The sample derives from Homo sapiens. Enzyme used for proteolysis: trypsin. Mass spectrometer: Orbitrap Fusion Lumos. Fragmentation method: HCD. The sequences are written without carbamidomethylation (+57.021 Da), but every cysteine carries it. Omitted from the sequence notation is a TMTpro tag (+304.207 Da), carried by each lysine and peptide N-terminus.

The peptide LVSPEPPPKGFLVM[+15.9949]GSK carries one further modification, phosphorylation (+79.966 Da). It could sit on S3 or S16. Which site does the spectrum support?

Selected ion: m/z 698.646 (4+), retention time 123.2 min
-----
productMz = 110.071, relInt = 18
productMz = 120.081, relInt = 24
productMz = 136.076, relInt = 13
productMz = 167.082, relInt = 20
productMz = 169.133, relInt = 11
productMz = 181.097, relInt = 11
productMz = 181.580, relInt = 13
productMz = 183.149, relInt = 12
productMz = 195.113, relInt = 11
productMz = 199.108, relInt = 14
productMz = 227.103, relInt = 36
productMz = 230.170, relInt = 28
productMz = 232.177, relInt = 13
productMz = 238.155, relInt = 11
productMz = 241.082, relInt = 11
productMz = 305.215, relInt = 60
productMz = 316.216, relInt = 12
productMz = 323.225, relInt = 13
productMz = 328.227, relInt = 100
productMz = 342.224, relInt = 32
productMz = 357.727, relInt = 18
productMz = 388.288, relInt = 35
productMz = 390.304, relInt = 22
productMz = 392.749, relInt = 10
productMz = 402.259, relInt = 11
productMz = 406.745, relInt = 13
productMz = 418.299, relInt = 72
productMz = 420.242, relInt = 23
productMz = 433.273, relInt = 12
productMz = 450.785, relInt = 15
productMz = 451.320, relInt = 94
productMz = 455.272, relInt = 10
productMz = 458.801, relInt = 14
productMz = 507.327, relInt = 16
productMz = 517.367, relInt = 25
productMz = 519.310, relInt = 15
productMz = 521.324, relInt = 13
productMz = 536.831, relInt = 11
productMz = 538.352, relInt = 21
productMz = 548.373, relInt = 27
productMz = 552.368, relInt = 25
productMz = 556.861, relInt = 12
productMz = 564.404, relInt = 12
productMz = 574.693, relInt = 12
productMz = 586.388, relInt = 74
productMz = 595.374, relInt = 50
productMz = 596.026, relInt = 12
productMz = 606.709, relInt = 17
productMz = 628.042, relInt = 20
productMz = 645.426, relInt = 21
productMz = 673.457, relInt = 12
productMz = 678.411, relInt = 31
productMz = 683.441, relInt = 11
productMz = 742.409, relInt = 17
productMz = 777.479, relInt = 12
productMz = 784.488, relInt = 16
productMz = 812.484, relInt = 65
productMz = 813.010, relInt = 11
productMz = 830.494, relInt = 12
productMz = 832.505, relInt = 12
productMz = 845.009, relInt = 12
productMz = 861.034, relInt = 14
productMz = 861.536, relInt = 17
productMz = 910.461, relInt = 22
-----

Supporting ion data: y2 at 538.352, y3 at 595.374 and b5 at 910.461. Fit: S3, not S16. The modification is located at S3, i.e. LVS[+79.9663]PEPPPKGFLVM[+15.9949]GSK.

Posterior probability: 0.99
Marked peaks: y1 (451.320) | y2 (538.352) | y3 (595.374) | y4 (742.409) | y12+++ (628.042) | b1 (418.299) | b2 (517.367) | b5 (910.461) | y2-NH3 (521.324) | y4-CH4SO (678.411) | y5-CH4SO (777.479) | b3-H3PO4 (586.388) | b4-H3PO4 (683.441) | b5-H3PO4 (812.484) | a1 (390.304) | Imm-F (120.081) | tag ion (305.215)